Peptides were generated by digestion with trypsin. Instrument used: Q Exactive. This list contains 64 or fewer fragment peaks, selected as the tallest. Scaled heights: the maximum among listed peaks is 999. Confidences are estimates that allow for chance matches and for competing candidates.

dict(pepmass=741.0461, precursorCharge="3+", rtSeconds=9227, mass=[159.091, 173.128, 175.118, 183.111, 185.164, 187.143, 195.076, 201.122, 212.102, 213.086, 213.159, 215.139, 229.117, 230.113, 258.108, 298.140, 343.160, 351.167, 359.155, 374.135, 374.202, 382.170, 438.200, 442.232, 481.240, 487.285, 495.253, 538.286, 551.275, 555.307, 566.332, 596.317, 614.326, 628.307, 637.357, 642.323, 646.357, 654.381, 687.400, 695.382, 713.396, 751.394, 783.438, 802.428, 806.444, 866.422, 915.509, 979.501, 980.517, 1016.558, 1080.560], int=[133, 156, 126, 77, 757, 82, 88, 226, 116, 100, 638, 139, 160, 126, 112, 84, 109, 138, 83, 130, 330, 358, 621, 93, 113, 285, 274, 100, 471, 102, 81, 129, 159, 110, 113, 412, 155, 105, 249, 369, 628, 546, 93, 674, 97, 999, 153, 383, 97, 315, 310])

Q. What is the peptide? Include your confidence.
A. LVLDNVETQETIDSLISGM[+15.9949]K, 99%

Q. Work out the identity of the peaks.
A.
866.422 → y8+
185.164 → a2+
802.428 → y8-CH4SO+
213.159 → b2+
438.200 → y4+
751.394 → y7+
551.275 → y5+
979.501 → y9+
374.202 → y4-CH4SO+
1016.558 → y10-CH4SO+
1080.560 → y10+
487.285 → y5-CH4SO+
687.400 → y7-CH4SO+
201.122 → int. SL
229.117 → int. LD
173.128 → int. SL-CO
646.357 → y6-H2O+
915.509 → y9-CH4SO+
215.139 → int. TI
351.167 → y3+
230.113 → int. TQ
212.102 → int. TQ-H2O
637.357 → b6-NH3+
258.108 → int. QE
343.160 → int. LDN
654.381 → b6+
555.307 → b5+
538.286 → b5-NH3+
783.438 → b7+
359.155 → int. ETQ
187.143 → int. TI-CO
183.111 → int. SL-H2O

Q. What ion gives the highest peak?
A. m/z 866.422 is assigned as y8+, that is, the last 8 residues (DSLISGMK), charge 1+.

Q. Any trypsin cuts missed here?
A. No missed sites.

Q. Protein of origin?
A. Nucleoporin NUP145 (NUP145, P49687), residues 1228 to 1247.